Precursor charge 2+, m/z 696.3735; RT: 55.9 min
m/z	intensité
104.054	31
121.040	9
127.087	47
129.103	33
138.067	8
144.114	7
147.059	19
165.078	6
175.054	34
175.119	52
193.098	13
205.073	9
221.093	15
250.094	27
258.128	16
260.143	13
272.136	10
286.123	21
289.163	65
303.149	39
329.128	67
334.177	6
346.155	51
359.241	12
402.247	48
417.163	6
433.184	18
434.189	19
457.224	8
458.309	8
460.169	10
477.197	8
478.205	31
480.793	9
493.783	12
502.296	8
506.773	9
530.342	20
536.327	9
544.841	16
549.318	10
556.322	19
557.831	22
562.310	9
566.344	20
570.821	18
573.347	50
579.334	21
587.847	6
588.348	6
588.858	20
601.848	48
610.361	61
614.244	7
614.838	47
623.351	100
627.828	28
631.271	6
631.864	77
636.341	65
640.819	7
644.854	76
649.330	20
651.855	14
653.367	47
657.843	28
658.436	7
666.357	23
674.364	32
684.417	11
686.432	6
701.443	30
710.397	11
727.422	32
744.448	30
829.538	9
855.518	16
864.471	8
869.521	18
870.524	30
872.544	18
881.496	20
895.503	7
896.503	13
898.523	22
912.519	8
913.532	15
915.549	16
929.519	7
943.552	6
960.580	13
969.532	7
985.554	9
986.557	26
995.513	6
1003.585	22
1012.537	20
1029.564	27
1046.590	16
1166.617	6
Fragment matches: y1 175.119, a2 193.098, b2 221.093, b3 334.177, y4 458.309, y6 686.432, y8 929.519
Sequences that fit: {"GYLEDQGK[+43.0058]GIIR": 0.40}
Precursor neutral mass: 1390.732 Da

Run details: Derived from Methanococcus maripaludis. Cell pellets lysed in urea/thiourea, reduced with DTT, alkylated with iodoacetamide, trypsin digested, ZipTip C18 desalted; nanoLC on Acclaim PepMap C18 with label-free DDA on a Q Exactive HF via NanoMate. Sample details: strain: JJ (DSM 2067); genome: CP026606; material: cells; medium: McSe medium. Protease: trypsin. Fragmentation: HCD.